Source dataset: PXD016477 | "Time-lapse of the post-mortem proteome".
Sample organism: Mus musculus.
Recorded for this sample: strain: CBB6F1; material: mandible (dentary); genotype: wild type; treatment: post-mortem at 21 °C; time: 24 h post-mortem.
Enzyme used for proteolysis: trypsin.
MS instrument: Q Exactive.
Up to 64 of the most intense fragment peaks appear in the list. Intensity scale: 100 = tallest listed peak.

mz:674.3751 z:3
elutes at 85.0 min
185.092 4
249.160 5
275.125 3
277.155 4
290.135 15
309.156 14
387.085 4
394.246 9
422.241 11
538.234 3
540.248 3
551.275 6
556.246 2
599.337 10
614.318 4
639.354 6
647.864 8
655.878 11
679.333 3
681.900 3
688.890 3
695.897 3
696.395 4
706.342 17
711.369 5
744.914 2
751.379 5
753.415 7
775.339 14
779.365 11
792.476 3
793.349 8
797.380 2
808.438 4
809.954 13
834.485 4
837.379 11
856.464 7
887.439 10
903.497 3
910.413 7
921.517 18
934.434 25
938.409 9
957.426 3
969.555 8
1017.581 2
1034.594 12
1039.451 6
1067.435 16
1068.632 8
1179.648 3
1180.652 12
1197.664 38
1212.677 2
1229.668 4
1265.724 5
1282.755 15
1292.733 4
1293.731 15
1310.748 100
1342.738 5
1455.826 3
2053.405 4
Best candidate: LYISKNHLVEIPPNLPSS - high, 99%
PTMs: none; Elemental formula: C93H149N23O27; Calculated monoisotopic mass: 2020.0993 Da; Intensity explained: 51%; Bond coverage: 9 of 17; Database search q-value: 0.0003; Protein's organism: Mus musculus; Observed mass: 2020.103 Da; Order not shown by the fragments: L1-Y2, I3-H7, P13-N14, P16-S18
Matched peaks:
ion	m/z
internal PS	185.09
a2	249.16
b2	277.16
y3	290.14
internal PPN	309.16
internal IPPN	422.24
b10(2+)	599.34
y6	614.32
b11(2+)	655.88
b12-17(2+)	695.90
b12-17(2+) isotope	696.40
y7	711.37
b14(2+)	809.95
b7	856.46
b8	969.56
b9	1068.63
b10-18	1179.65
b10	1197.66
a11	1282.76
b11-18	1292.73
b11-17	1293.73
b11	1310.75